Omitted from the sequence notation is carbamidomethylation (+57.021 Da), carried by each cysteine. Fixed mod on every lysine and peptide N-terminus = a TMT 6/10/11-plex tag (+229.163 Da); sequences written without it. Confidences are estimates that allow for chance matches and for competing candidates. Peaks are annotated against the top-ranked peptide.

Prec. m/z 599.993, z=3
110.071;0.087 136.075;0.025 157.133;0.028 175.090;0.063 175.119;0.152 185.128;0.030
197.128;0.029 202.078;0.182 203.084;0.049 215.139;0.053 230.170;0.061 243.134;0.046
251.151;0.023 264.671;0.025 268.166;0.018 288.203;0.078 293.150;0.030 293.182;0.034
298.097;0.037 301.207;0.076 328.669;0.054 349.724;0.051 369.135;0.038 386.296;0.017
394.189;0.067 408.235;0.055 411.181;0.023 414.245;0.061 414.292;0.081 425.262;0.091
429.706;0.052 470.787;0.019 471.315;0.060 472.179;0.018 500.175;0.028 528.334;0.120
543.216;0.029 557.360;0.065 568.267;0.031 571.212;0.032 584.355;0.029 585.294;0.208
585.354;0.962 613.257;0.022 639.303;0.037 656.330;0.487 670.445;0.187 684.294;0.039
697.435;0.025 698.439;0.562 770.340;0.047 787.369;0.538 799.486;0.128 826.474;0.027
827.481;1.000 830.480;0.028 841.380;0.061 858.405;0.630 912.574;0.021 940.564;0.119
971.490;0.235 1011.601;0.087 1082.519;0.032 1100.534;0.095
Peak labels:
Imm-H: 110.071
int LA-CO: 157.133
int AM-CO: 175.090
y1: 175.119
int LA: 185.128
int AM: 203.084
int LE-CO: 215.139
whole tag: 230.170
int LE: 243.134
int HI: 251.151
y2: 288.203
y4++: 293.150
int CH: 298.097
b1: 301.207
y5++: 328.669
int ACH: 369.135
a2: 386.296
y6++: 394.189
y3-NH3: 408.235
int CHI: 411.181
b2: 414.292
y3: 425.262
y7++: 429.706
b3: 471.315
int MACH: 500.175
b4: 528.334
a5: 557.360
y4-NH3: 568.267
y4: 585.294
b5: 585.354
y5-NH3: 639.303
y5: 656.330
a6: 670.445
b6: 698.439
y6-NH3: 770.340
y6: 787.369
a7: 799.486
b7: 827.481
y7-NH3: 841.380
y7: 858.405
a8: 912.574
b8: 940.564
y8: 971.490
b9: 1011.601
y9-H2O: 1082.519
y9: 1100.534
Leading candidate: ALGGGLELAMACHIR (very strong)
PTMs: only the fixed ones | Theoretical neutral mass: 1796.9592 Da | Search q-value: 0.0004 | Precursor neutral mass: 1796.957 Da | Peptide ends: one end was not made by the enzyme | Stretches of unproven order: none

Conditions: Species sampled: Chryseobacterium sp. P567. Experimental condition: strain: WX1; material: cells; time: 24 h; medium: doxycycline degradation medium. The proteins were cleaved with trypsin. Mass spectrometer: Orbitrap Exploris 480. Fragmentation method: HCD.